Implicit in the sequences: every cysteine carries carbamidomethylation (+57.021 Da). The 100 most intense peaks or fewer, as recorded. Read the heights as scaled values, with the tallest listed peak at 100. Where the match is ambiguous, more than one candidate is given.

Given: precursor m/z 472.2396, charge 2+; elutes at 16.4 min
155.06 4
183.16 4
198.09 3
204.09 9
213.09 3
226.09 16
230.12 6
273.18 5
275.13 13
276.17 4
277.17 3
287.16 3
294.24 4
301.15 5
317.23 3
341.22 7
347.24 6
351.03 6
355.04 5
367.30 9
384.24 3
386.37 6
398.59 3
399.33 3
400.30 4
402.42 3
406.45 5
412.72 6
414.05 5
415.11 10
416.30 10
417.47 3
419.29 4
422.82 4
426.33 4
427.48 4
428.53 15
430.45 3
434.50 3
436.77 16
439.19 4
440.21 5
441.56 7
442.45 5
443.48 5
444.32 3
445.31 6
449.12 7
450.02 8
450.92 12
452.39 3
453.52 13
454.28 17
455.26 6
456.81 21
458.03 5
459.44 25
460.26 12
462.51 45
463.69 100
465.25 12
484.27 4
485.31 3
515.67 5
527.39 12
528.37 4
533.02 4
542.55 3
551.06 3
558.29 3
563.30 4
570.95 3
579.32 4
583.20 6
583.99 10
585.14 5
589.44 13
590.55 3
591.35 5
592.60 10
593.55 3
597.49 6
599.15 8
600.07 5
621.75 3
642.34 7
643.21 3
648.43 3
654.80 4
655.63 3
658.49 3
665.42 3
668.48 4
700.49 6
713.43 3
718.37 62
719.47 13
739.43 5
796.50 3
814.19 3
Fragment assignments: 463.69 is prec-18^2; 718.37 is y6; 226.09 is b2; 589.44 is y5; 719.47 is y6 isotope; 347.24 is y3; 579.32 is b5-18; 484.27 is b4; 198.09 is a2; 590.55 is y5 isotope
Possible identities:
- [Delta:H(2)C(2)]-AQEELAEK: 80%
- something else: 20%
Observed mass: 942.465 Da

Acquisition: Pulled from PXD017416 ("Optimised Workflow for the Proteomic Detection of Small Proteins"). The sample was prepared from Bacillus subtilis subsp. subtilis str. 168. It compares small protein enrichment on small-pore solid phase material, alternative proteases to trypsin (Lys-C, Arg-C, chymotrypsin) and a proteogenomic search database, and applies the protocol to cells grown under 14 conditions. Recorded for this sample: strain: 168 trp+; material: cells (intracellular proteins); extract: Lys-C digest; method: LTQ Orbitrap Elite, CID. The digestion used trypsin. Fragmentation by CID. Low-resolution MS/MS; allow 0.5 m/z on fragment masses.